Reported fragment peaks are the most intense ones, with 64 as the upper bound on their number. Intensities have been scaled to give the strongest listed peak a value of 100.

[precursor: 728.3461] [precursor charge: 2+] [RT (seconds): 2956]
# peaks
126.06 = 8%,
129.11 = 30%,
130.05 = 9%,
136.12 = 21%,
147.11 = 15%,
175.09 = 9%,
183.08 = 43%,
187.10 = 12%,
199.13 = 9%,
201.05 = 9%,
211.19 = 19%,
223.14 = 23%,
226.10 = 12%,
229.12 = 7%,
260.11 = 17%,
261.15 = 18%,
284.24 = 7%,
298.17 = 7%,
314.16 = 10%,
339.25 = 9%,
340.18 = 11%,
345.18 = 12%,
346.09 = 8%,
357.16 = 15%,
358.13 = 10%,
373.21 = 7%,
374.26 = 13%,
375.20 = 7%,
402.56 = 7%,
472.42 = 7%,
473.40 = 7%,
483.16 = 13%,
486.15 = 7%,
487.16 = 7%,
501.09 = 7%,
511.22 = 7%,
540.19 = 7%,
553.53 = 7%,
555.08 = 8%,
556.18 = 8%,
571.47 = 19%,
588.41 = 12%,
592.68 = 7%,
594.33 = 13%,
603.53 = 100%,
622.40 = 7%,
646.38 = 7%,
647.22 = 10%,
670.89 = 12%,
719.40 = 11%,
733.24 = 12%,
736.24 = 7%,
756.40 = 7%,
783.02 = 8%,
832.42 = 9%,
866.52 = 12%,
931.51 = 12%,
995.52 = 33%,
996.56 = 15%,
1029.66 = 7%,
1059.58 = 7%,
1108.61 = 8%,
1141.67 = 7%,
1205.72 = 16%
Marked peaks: 129.11 is y1-H2O; 147.11 is y1; 223.14 is a2; 261.15 is y2; 374.26 is y3; 473.40 is y4; 555.08 is y9++; 571.47 is y5-NH3; 588.41 is y5; 603.53 is y10++; 647.22 is y11++; 866.52 is y7; 995.52 is y8; 996.56 is y8 iso1; 1108.61 is y9; 1205.72 is y10
ID: YSPIEM(+15.99)MDVLNK
How sure: good
Competing matches: YSPIEMM(+15.99)DVLNK, speculative
The fragments leave the site open.
PTMs: oxidation on M6; Formula: C63H102N14O21S2; Precursor mass error: -0.6 ppm; Explained intensity: 41%; Backbone bonds with an ion: 10 of 11; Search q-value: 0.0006; Protein: Argininosuccinate synthase (argG, B8I1A1); Observed mass: 1454.678 Da; Stretches of unproven order: M6-M7

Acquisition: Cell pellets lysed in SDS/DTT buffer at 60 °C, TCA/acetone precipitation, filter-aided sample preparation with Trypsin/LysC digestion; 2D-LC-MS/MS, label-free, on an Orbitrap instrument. Sample details: organism: Ruminiclostridium cellulolyticum + Desulfovibrio vulgaris + Methanospirillum hungatei + Methanosaeta concilii; strain: H10 + Hildenborough + JF-1 + GP6; material: cells (quad-culture cell pellet); medium: modified VM medium with 10 g/L cellulose. Proteolysis: trypsin. Recorded with HCD fragmentation (instrument: LTQ Orbitrap Elite). Fragment m/z values are accurate only to about 0.5.